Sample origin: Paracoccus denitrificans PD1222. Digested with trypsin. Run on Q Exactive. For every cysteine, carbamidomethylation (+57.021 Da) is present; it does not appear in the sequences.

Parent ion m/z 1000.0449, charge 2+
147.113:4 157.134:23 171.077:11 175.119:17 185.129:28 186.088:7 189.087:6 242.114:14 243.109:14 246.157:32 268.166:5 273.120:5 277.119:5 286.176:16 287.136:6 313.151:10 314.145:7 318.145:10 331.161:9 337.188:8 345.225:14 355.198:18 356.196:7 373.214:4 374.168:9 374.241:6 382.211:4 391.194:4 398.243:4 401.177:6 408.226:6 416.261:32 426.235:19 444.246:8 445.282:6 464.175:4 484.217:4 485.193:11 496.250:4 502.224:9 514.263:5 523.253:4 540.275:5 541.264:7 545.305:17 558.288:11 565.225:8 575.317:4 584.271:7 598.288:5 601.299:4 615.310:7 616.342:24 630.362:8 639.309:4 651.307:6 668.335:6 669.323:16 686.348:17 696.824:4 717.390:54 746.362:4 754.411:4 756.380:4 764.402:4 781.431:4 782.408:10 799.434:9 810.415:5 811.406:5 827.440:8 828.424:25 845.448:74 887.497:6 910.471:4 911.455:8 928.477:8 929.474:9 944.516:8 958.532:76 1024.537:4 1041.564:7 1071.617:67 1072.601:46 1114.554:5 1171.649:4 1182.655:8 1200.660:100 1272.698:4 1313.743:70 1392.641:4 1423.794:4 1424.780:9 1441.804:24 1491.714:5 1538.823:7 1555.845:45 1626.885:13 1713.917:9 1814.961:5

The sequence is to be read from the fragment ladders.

At charge 2+, a precursor m/z of 1000.0449 gives a neutral mass of 1998.075 Da.

We read the y series from the C-terminus, starting from water plus a proton (19.018):
y1 175.119: +156.101 = R
y2 246.157: +71.038 = A
y3 345.225: +99.068 = V
y4 416.261: +71.036 = A
y5 545.305: +129.044 = E
y6 616.342: +71.037 = A
y7 717.390: +101.048 = T
y8 845.448: +128.058 = Q
y9 958.532: +113.084 = L/I
y10 1071.617: +113.085 = L/I
y11 1200.660: +129.043 = E
y12 1313.743: +113.083 = L/I
y13 1441.804: +128.061 = Q
y14 1555.845: +114.041 = N
y15 1626.885: +71.040 = A
y16 1713.917: +87.032 = S
y17 1814.961: +101.044 = T
What remains between the final y ion and the whole peptide (MH+)? 184.12 = a gap that may be A + L/I (this step gives no order)

b ions, from the N-terminus, starting at a proton (1.007):
b2 185.129: +184.122 = a gap that may be A + L/I (this step gives no order)
b3 286.176: +101.047 = T
b5 444.246: +158.070 = a gap that may be A + S, or G + T (this step gives no order)
b6 558.288: +114.042 = N
b7 686.348: +128.060 = Q
b8 799.434: +113.086 = L/I
b9 928.477: +129.043 = E
b10 1041.564: +113.087 = L/I

Partial sequence: [gap 184.122]TSANQLELLQTAEAVAR. L = Leu or Ile.

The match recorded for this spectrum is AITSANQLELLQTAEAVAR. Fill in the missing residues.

184.122 Da is AI, whose residues add up to 184.121.
Peptide mass: 1998.075 Da (calculated).

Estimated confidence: 0.99
Marked peaks:
157.13	a2
171.08	int(TS-18)
175.12	y1
185.13	b2
186.09	int(AN)
189.09	int(TS)
243.11	int(NQ)
246.16	y2
268.17	b3-18
273.12	int(SAN)
286.18	b3
314.15	int(ANQ)
345.23	y3
355.20	b4-18
356.20	int(NQL)
374.17	int(TSAN)
401.18	int(SANQ)
416.26	y4
426.24	b5-18
444.25	b5
540.28	b6-18
541.26	b6-17
545.31	y5
558.29	b6
616.34	y6
668.34	b7-18
669.32	b7-17
686.35	b7
717.39	y7
782.41	b8-17
799.43	b8
827.44	y8-18
828.42	y8-17
845.45	y8
910.47	b9-18
911.46	b9-17
928.48	b9
929.47	b9 13C
958.53	y9
1024.54	b10-17
1041.56	b10
1071.62	y10
1182.66	y11-18
1200.66	y11
1313.74	y12
1423.79	y13-18
1424.78	y13-17
1441.80	y13
1538.82	y14-17
1555.85	y14
1626.89	y15
1713.92	y16
1814.96	y17